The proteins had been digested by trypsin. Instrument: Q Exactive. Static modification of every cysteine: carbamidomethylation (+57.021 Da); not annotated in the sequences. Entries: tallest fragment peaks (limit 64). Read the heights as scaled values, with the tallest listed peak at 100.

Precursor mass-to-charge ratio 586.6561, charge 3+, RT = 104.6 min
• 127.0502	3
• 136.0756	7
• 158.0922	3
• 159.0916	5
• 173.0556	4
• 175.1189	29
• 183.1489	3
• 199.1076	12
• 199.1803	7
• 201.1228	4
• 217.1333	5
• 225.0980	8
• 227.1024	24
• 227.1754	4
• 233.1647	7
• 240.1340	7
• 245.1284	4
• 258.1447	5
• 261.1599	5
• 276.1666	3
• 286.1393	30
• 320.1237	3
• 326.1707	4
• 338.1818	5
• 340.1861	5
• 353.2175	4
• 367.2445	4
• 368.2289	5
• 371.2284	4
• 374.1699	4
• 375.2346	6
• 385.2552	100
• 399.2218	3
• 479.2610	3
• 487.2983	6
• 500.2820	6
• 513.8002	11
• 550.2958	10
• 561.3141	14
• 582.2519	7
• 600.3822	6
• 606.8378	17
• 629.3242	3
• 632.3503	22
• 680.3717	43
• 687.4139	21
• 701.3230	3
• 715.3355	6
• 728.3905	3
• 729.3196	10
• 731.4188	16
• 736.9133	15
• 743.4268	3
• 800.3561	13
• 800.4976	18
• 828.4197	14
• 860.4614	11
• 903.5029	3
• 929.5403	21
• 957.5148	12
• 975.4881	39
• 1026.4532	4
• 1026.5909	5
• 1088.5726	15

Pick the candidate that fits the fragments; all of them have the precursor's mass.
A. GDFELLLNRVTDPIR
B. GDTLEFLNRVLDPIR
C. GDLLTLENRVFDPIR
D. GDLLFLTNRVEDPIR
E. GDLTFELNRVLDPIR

It's D: GDLLFLTNRVEDPIR.

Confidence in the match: 99%
Fragment assignments: y1-NH3 158.0922, b2 173.0556, y1 175.1189, a3 258.1447, b3 286.1393, DPI internal 326.1707, y3-H2O 367.2445, y3-NH3 368.2289, a4 371.2284, y3 385.2552, b4 399.2218, y4 500.2820, y9++ 550.2958, y10++ 606.8378, y5 629.3242, y11++ 680.3717, y6 728.3905, y12++ 736.9133
Probable co-eluting peptide: SHIEDFAPEVAWVTR/3 at m/z 586.29, with b2 225.0980, y2 276.1666, b3 338.1818, y3 375.2346, y4 561.3141, b5 582.2519, y5 632.3503, b6 729.3196, y6 731.4188, b7 800.3561, y7 860.4614, y8 957.5148, b9 1026.4532